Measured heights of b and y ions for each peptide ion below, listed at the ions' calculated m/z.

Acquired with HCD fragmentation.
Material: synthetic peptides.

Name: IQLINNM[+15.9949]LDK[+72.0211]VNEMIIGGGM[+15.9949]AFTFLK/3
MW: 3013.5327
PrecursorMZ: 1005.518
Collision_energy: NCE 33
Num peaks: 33
147.113 18 y(1)
242.150 97 b(2)
260.197 18 y(2)
355.234 80 b(3)
407.265 23 y(3)
468.318 20 b(4)
508.313 37 y(4)
522.763 1 y(10)^2+
579.305 5 y(11)^2+
582.361 9 b(5)
636.337 13 b(10)^2+
655.381 18 y(5)
685.871 4 b(11)^2+
696.404 6 b(6)
726.419 15 y(6)
807.414 39 b(13)^2+
843.439 13 b(7)
873.454 4 y(7)
929.476 1 b(15)^2+
930.475 11 y(8)
956.523 10 b(8)
987.497 31 y(9)
1044.518 100 y(10)
1071.550 24 b(9)
1157.602 60 y(11)
1270.686 19 y(12)
1271.666 31 b(10)
1370.735 14 b(11)
1401.727 6 y(13)
1484.778 2 b(12)
1613.820 4 b(13)
1644.812 4 y(15)
1744.861 1 b(14)

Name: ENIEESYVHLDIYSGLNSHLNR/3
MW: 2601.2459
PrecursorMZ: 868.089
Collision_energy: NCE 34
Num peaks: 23
175.119 34 y(1)
244.093 100 b(2)
289.162 14 y(2)
357.177 14 b(3)
402.246 18 y(3)
499.262 8 y(9)^2+
539.305 17 y(4)
626.337 17 y(5)
740.380 35 y(6)
819.921 27 y(14)^2+
846.891 8 b(14)^2+
853.464 9 y(7)
910.485 43 y(8)
950.987 11 y(16)^2+
994.503 18 y(17)^2+
997.517 66 y(9)
1059.024 15 y(18)^2+
1123.545 30 y(19)^2+
1160.581 73 y(10)
1273.665 38 y(11)
1388.692 64 y(12)
1501.776 39 y(13)
1638.835 26 y(14)

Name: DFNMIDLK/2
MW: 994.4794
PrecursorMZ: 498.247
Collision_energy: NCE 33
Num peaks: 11
147.113 57 y(1)
260.197 100 y(2)
263.103 31 b(2)
367.199 3 y(6)^2+
375.224 58 y(3)
377.146 23 b(3)
488.308 43 y(4)
508.186 3 b(4)
619.348 44 y(5)
733.391 93 y(6)
880.460 3 y(7)

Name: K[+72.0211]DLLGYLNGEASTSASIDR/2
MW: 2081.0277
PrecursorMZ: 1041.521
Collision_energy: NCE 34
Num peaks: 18
175.119 55 y(1)
290.146 9 y(2)
316.150 80 b(2)
403.230 7 y(3)
429.234 100 b(3)
490.262 8 y(4)
542.318 5 b(4)
561.299 6 y(5)
648.331 9 y(6)
749.379 11 y(7)
836.411 12 y(8)
907.448 35 y(9)
1036.491 11 y(10)
1093.512 35 y(11)
1207.555 42 y(12)
1320.639 31 y(13)
1483.702 61 y(14)
1540.724 39 y(15)

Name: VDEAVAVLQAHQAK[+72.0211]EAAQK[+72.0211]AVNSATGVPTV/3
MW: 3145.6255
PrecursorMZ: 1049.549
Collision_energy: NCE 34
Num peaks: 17
110.071 3 immonium H
215.103 3 b(2)
219.134 21 y(2)
316.187 100 y(3)
344.145 5 b(3)
415.182 10 b(4)
514.251 5 b(5)
585.288 9 b(6)
684.356 5 b(7)
925.499 4 b(9)
966.495 9 b(18)^2+
1066.553 7 b(19)^2+
1332.691 7 b(13)
1532.807 6 b(14)
1661.849 6 b(15)
1732.886 6 b(16)
1931.982 6 b(18)

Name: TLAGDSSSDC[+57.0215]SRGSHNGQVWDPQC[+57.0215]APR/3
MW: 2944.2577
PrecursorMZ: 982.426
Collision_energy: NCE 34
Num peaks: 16
175.119 14 y(1)
215.139 4 b(2)
272.172 24 y(2)
343.209 100 y(3)
515.232 8 y(8)^2+
631.298 11 y(5)
632.289 4 b(7)
976.451 44 y(17)^2+
1109.464 3 b(21)^2+
1113.979 2 y(19)^2+
1157.495 7 y(20)^2+
1157.991 10 b(22)^2+
1244.527 4 y(22)^2+
1294.533 1 b(13)
1302.035 7 b(24)^2+
1302.041 7 y(23)^2+

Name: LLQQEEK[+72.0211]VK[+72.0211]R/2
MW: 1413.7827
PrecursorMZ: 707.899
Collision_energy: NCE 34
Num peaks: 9
175.119 77 y(1)
227.175 44 b(2)
375.235 63 y(2)
474.303 42 y(3)
674.420 56 y(4)
803.462 47 y(5)
932.505 90 y(6)
1060.563 100 y(7)
1188.622 70 y(8)

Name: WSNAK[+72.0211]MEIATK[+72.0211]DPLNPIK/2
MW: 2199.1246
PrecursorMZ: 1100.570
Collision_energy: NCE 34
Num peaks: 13
147.113 26 y(1)
260.197 7 y(2)
274.119 18 b(2)
357.250 53 y(3)
388.162 11 b(3)
459.199 17 b(4)
471.293 32 y(4)
659.315 12 b(5)
681.429 100 y(6)
796.456 11 y(7)
1097.620 19 y(9)
1168.657 27 y(10)
1541.824 11 y(13)

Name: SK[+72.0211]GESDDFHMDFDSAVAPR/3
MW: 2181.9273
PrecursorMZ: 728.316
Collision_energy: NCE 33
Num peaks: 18
173.092 9 b(3)^2+
175.119 53 y(1)
272.172 21 y(2)
288.155 40 b(2)
343.209 20 y(3)
345.177 12 b(3)
442.277 11 y(4)
513.314 9 y(5)
600.346 49 y(6)
623.288 37 y(11)^2+
715.373 27 y(7)
855.365 24 y(15)^2+
862.442 42 y(8)
919.886 13 y(16)^2+
948.397 100 y(17)^2+
977.469 64 y(9)
1108.509 78 y(10)
1245.568 31 y(11)

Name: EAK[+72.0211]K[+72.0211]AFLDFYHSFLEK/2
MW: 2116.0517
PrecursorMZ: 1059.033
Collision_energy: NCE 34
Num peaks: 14
147.113 45 y(1)
201.087 12 b(2)
401.203 100 b(3)
536.308 23 y(4)
601.319 16 b(4)
623.340 42 y(5)
760.399 48 y(6)
923.462 32 y(7)
1070.531 33 y(8)
1185.557 33 y(9)
1298.642 33 y(10)
1445.710 40 y(11)
1516.747 45 y(12)
1716.863 19 y(13)